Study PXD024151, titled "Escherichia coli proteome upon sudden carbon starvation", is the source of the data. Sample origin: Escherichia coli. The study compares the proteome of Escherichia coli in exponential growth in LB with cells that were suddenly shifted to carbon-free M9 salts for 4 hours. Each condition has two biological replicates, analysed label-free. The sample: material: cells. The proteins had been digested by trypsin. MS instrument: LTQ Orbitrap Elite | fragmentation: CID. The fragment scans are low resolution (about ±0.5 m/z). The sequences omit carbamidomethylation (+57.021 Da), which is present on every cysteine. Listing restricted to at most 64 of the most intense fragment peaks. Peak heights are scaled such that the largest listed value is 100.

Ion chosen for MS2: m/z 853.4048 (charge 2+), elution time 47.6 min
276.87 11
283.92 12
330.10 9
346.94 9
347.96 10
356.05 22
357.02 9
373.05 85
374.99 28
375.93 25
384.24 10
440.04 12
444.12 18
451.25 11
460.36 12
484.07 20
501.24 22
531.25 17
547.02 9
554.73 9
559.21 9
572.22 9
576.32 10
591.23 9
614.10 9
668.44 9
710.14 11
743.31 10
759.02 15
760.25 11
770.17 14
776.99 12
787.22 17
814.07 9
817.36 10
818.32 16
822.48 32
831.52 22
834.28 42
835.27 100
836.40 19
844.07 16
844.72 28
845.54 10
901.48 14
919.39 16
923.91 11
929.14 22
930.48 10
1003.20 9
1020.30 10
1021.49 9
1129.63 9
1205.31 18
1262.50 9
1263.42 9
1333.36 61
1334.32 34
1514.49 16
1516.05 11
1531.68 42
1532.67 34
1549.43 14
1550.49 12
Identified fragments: b3 (373.05); y13 (1333.36); b15 (1531.68); y13 iso1 (1334.32); b15 iso1 (1532.67); b9 (929.14); y5 (501.24); b3-NH3 (356.05); y5-NH3 (484.07); y4 or b4 (444.12); b11 (1205.31); b7 (787.22); b15-NH3 (1514.49); y9 (919.39); y15 (1549.43); b7-NH3 (770.17); y9++ (460.36); y15 iso1 (1550.49); y10 (1020.30); b5 (572.22); y12 or b12 (1262.50); y3-NH3 (330.10); y3 (346.94); y6 (614.10)
Proposed sequence: RTDAQNTAAYIGN[Ammonia-loss]GDR, 0.70